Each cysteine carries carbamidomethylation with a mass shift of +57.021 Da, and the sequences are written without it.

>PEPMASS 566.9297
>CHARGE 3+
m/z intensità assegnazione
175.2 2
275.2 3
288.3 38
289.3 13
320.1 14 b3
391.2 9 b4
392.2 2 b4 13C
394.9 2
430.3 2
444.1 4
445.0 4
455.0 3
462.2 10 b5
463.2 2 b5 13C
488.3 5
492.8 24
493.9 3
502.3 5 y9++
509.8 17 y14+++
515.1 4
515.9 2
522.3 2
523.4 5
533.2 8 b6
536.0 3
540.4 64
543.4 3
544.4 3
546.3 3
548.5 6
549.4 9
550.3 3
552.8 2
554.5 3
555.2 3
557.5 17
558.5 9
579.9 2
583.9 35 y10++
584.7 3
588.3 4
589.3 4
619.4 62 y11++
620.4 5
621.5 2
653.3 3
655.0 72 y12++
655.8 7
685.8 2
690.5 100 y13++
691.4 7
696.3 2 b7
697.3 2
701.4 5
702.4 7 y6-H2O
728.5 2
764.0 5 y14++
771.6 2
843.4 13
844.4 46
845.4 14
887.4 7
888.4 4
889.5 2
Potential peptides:
1) DGFAAAYDPAVSSYHK - 0.99
Calculated monoisotopic mass: 1697.7686 Da; Precursor error: -0.8 ppm; Backbone bonds with an ion: 6 of 15; Order not shown by the fragments: D1-G2, D8-K16

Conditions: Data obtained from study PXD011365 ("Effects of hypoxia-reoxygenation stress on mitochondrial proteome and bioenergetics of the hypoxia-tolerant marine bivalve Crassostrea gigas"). Species of origin: Magallana gigas. The sample: material: gill mitochondria; extract: phosphoprotein-enriched mitochondrial proteins. The enzyme used for digestion was trypsin. Fragments were measured at unit resolution, so match them within 0.5 m/z.